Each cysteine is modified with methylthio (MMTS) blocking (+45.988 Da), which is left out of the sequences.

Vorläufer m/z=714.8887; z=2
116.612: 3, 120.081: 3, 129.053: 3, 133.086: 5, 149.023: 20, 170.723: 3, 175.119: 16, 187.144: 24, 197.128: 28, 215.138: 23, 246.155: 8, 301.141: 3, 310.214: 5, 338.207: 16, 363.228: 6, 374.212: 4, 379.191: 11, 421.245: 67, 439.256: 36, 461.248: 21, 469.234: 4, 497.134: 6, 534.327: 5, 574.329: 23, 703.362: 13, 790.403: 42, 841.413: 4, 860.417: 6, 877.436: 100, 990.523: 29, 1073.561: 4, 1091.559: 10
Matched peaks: y1 +R at 175.119, y2 +A at 246.155, y3 +Q at 374.212, y4 +S at 461.248, y5 +L at 574.329, y6 +E at 703.362, y7 +S at 790.403, y8 +S at 877.436, y9 +L at 990.523, y10 +T at 1091.559, b3 +[Gln->pyro-Glu]-QLL at 338.207, b4 +T at 439.256, y8-NH3 at 860.417, y10-H2O at 1073.561, b4-H2O at 421.245, b5-H2O at 534.327, a2 at 197.128, a3 at 310.214, internal-LT-CO at 187.144, internal-LT at 215.138
Sequence: [Gln->pyro-Glu]-QLLTLSSELSQAR - very high
Modifications: cyclisation to pyroglutamate on the N-terminus
Elemental formula: C61H105N17O22
Calculated monoisotopic mass: 1427.7620 Da
Backbone bonds with an ion: 10 of 12
Protein's organism: Homo sapiens

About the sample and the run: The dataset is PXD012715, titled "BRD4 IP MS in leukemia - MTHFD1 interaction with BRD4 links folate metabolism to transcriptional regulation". Sampled organism(s): Homo sapiens. Conditions of this sample: material: nuclear extract of leukemia cells; extract: BRD4 immunopurification, on-bead digest. Digested with trypsin. Instrument: Q Exactive; fragmentation: HCD.